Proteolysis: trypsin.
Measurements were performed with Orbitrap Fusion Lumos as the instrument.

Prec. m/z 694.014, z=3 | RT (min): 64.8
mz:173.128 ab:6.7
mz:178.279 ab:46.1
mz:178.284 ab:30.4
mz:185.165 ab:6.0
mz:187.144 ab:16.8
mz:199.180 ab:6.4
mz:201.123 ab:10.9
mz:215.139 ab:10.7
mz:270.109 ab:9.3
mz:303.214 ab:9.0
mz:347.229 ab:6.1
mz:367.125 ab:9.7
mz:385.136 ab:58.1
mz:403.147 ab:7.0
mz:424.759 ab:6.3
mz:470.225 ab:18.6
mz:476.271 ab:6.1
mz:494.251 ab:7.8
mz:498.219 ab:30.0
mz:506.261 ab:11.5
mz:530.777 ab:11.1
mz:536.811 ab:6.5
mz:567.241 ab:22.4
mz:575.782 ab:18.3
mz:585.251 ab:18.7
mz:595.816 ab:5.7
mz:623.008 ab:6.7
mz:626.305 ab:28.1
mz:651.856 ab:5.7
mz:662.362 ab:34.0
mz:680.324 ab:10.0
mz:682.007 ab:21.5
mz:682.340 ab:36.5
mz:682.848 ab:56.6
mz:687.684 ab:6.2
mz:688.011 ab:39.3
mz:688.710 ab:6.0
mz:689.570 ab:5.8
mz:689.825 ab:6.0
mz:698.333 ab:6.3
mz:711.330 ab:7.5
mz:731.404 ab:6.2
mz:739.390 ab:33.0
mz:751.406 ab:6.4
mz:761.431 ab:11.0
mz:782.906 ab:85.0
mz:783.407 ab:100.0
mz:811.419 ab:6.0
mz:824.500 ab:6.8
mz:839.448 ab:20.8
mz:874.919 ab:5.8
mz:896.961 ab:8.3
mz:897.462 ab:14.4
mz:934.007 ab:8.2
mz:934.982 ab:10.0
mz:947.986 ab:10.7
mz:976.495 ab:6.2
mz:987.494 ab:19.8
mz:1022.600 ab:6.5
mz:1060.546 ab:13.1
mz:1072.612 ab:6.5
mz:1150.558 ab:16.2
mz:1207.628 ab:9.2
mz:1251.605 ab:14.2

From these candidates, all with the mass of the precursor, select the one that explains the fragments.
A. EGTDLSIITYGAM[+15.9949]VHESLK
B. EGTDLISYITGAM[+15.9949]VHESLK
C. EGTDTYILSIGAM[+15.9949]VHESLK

Selected: A, EGTDLSIITYGAM[+15.9949]VHESLK. Count the b and y ions that match: 14 for A, 10 for B and 8 for C.

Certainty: 99%
Interpreted peaks:
783.407	y14++ M+1
782.906	y14++
385.136	b4-H2O
682.848	y12++
688.011	precursor-H2O+++
739.390	y13++
498.219	b5-H2O
626.305	y11++
839.448	y15++
987.494	y9
585.251	b6-H2O
575.782	y10++
187.144	internal IT-CO
1150.558	b11
897.462	y16++ M+1
1251.605	y11
201.123	internal LS
215.139	internal IT
270.109	b3-H2O
896.961	y16++
494.251	y9++
403.147	b4
173.128	internal LS-CO
698.333	b7-H2O
476.271	y4
347.229	y3
811.419	b8-H2O